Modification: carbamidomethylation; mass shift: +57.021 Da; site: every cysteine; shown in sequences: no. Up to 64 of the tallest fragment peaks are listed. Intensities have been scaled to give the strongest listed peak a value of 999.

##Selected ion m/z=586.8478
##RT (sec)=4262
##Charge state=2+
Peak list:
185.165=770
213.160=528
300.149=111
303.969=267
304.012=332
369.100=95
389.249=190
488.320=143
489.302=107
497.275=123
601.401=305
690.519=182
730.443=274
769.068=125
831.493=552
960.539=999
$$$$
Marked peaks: 389.25 y3; 488.32 y4; 601.40 y5; 730.44 y6; 831.49 y7; 960.54 y8; 213.16 b2; 185.17 a2
Potential peptides: {"VLETELVTLR": 0.99}
Calculated monoisotopic mass: 1171.6812 Da; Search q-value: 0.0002; Taxon: Danio rerio; Order not fixed by the main ion series: V1-L2, T8-R10

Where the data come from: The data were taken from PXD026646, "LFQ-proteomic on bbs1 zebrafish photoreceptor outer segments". Sample species: Danio rerio. Protease: trypsin. Spectra were acquired by HCD fragmentation; the instrument was Q Exactive HF.